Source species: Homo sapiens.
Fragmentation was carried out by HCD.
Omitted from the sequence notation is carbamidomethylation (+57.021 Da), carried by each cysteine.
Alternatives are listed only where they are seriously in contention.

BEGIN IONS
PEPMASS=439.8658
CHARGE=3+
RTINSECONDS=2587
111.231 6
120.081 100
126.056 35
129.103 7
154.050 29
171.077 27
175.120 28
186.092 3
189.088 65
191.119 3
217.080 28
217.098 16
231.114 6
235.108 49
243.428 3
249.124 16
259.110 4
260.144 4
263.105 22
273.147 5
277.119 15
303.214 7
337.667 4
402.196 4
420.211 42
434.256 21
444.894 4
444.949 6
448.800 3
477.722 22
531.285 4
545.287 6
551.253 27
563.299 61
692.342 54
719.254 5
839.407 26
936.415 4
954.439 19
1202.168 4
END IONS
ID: SEFDFEEMKR 0.99
PTMs: none
Precursor error: +3.7 ppm
Bonds covered: 8 of 9
Species: Homo sapiens
Observed mass: 1316.576 Da
Interpreted peaks:
| m/z | ion |
|---|---|
| 175.120 | y(1)+ |
| 303.214 | y(2)+ |
| 434.256 | y(3)+ |
| 563.299 | y(4)+ |
| 692.342 | y(5)+ |
| 839.407 | y(6)+ |
| 420.211 | y(6)++ |
| 954.439 | y(7)+ |
| 477.722 | y(7)++ |
| 551.253 | y(8)++ |
| 217.080 | b(2)+ |
| 545.287 | y(4)-H2O+ |
| 273.147 | y(4)-H2O++ |
| 337.667 | y(5)-H2O++ |
| 189.088 | a(2)+ |
| 235.108 | int(FD-CO) |
| 249.124 | int(EF-CO) |
| 259.110 | int(EF-H2O) |
| 260.144 | int(MK) |
| 263.105 | int(FD) |
| 277.119 | int(EF) |
| 120.081 | imm(F) |